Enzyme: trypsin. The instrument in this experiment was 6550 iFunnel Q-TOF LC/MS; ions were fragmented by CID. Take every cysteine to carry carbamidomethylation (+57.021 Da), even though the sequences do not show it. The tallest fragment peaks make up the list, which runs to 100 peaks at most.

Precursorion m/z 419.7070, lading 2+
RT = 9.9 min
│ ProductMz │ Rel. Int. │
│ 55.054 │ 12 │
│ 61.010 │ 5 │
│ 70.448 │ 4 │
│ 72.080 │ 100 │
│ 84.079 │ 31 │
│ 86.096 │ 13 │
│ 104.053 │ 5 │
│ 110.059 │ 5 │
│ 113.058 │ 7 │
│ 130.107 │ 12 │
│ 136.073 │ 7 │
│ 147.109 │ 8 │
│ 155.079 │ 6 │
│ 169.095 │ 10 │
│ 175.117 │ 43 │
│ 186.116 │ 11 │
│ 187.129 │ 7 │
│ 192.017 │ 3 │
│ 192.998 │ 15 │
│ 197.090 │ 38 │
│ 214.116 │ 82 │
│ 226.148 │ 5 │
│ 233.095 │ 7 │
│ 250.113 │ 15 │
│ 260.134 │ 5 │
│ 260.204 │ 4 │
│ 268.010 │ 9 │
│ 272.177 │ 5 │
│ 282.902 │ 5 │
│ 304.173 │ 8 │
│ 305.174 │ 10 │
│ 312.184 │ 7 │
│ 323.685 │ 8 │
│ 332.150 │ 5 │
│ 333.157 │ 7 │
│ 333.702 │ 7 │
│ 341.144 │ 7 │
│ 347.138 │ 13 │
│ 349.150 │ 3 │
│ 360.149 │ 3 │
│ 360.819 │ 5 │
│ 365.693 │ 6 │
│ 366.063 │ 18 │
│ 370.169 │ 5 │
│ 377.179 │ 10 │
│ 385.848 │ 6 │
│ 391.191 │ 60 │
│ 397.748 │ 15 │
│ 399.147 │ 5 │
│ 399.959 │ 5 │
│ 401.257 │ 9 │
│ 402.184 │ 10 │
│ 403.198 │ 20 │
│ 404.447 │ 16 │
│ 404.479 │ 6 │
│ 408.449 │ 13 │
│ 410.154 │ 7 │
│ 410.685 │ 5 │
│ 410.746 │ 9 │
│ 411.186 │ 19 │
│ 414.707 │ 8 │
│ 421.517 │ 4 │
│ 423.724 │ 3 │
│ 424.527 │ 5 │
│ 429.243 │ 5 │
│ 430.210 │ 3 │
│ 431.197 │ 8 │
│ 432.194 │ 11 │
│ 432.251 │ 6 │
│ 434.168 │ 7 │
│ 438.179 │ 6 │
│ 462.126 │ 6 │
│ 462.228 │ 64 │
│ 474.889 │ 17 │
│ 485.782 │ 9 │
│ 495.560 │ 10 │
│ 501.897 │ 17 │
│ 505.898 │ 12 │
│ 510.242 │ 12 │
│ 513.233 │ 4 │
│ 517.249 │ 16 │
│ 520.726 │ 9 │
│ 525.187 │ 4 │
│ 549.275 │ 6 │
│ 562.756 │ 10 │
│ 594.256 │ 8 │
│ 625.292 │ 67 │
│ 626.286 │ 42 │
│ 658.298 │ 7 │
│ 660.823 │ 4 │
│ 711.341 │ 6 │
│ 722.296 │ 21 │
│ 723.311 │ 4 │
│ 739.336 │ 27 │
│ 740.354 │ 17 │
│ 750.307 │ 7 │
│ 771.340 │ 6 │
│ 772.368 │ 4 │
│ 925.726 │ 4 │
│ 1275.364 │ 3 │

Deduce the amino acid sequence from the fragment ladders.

With m/z 419.7070 and charge 2+, the precursor has a neutral mass of 837.399 Da.

y series from the C-terminal end, starting value H2O + H+ (19.018):
y1 175.117: +156.099 = R
y3 391.191: +216.074 = a gap that could be D + T, or E + S
y4 462.228: +71.037 = A
y5 625.292: +163.064 = Y
y6 739.336: +114.044 = N
Delta (MH+ - last y): 99.07 = V

Reading the b ions from the N-terminus, with a proton (1.007) as the start:
b2 214.116: +213.109 = a gap that could be G + R, or N + V
b3 377.179: +163.063 = Y
b5 549.275: +172.096 = a gap that could be A + T
From the end of the b ladder to the whole peptide (MH+, less water): 271.12 = a gap that could be D + R

Between the cleavages of b 549.275 and y 391.191, by the precursor mass: 101.05 = T
Between the cleavages of b 549.275 and y 175.117, by the precursor mass: 115.02 = D

Record: peptide VNYATDR, matched; mass 837.398 Da, calculated.

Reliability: very likely, 95%
Peak annotations: 175.117 = y1; 391.191 = y3; 462.228 = y4; 625.292 = y5; 739.336 = y6; 370.169 = y6^2+; 214.116 = b2; 377.179 = b3; 549.275 = b5; 722.296 = y6-NH3; 197.090 = b2-NH3; 360.149 = b3-NH3; 430.210 = b4-H2O; 431.197 = b4-NH3; 411.186 = p-NH3^2+; 349.150 = internal NYA; 72.080 = imm(V); 136.073 = imm(Y)